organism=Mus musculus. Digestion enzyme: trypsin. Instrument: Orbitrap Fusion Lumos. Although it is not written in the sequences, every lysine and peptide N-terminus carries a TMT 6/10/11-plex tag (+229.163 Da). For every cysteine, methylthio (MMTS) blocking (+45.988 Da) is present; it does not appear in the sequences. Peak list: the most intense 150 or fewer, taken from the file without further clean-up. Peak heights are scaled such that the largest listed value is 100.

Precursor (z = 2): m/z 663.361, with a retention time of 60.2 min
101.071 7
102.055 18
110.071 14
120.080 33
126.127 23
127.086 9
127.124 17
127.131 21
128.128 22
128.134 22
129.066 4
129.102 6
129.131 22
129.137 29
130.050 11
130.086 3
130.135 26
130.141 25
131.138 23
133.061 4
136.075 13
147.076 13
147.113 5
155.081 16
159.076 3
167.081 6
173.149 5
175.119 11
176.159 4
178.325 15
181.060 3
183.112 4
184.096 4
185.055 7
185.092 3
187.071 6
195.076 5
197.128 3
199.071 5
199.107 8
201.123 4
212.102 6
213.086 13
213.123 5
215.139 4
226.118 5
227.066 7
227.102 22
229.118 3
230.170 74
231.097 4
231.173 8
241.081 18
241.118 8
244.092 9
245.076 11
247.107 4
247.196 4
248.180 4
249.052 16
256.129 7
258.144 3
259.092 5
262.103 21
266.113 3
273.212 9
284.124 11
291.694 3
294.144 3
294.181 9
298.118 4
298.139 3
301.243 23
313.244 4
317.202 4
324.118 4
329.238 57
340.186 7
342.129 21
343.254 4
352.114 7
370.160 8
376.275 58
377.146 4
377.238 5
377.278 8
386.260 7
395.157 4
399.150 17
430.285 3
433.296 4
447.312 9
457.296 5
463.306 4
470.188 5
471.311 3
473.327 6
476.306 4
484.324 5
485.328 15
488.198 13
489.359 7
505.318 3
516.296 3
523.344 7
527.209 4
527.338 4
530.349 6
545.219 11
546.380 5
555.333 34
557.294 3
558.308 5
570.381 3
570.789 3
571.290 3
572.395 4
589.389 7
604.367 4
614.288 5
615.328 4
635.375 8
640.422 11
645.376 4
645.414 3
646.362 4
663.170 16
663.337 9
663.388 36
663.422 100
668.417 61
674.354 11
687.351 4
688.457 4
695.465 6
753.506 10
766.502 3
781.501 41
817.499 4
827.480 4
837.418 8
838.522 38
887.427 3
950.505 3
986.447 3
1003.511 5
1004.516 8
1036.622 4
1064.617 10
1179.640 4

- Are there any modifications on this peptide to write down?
  No, there is none to report.

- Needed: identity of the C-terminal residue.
  Q = glutamine.

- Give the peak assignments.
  [(147.076, "y1 +Q"), (262.103, "y2 +D"), (488.198, "y4 +PE"), (545.219, "y5 +G"), (329.238, "b1 +V"), (555.333, "b3 +PE"), (668.417, "b4 +L"), (781.501, "b5 +L"), (838.522, "b6 +G"), (1064.617, "b8 +PE"), (1179.640, "b9 +D"), (129.066, "y1-H2O"), (244.092, "y2-H2O"), (245.076, "y2-NH3"), (470.188, "y4-H2O"), (527.209, "y5-H2O"), (301.243, "a1"), (527.338, "a3"), (640.422, "a4"), (753.506, "a5"), (1036.622, "a8"), (266.113, "int GPE-H2O"), (284.124, "int GPE"), (324.118, "int PED-H2O"), (340.186, "int PEL"), (342.129, "int PED"), (399.150, "int GPED"), (101.071, "imm Q"), (102.055, "imm E"), (230.170, "cleaved tag"), (126.127, "tag reporter"), (127.124, "tag reporter"), (127.131, "tag reporter"), (128.128, "tag reporter"), (128.134, "tag reporter"), (129.131, "tag reporter"), (129.137, "tag reporter"), (130.135, "tag reporter"), (130.141, "tag reporter"), (131.138, "tag reporter"), (231.173, "cleaved tag 13C")]

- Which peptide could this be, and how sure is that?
  1) VPELLGPEDQ	high

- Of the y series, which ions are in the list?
  y1, y2, y4 and y5.

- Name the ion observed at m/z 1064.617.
  The annotation at m/z 1064.617 is b8, which stands for the first 8 residues (VPELLGPE), charge 1+.

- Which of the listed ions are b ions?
  b1, b3, b4, b5, b6, b8 and b9.